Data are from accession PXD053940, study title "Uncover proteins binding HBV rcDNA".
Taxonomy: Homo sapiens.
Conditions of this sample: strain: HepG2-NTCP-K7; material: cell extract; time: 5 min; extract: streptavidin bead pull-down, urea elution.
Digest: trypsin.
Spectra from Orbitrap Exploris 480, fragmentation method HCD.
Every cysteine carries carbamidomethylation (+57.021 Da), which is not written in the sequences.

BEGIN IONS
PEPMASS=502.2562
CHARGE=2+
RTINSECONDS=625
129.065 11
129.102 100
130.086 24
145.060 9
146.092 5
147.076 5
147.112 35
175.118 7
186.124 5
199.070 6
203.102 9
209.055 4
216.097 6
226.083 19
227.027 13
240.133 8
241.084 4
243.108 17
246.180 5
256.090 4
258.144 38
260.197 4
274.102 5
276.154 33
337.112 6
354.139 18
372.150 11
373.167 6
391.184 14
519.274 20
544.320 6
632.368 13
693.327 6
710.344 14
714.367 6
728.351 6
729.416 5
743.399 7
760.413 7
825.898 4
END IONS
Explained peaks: y1 +K at 147.112, y2 +E at 276.154, y3 +D at 391.184, y4 +K at 519.274, y5 +I at 632.368, y6 +Q at 760.413, b3 +ENQ at 372.150, b6 +IKD at 728.351, y1-H2O at 129.102, y1-NH3 at 130.086, y2-H2O at 258.144, y3-H2O at 373.167, y6-NH3 at 743.399, b2-H2O at 226.083, b3-H2O at 354.139, b6-H2O at 710.344, a2 at 216.097, internal NQ at 243.108
Call: ENQIKDEK
Assignment confidence: 0.99
Molecular formula: C41H70N12O17
Matched intensity: 74%
Bonds covered: 6 of 7
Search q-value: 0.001
Source protein: Isoform 4 of Caldesmon (CALD1, Q05682-4)
Residues: 205-212
Protein's organism: Homo sapiens
Measured neutral mass: 1002.498 Da
Residues the ladder does not order: E1-N2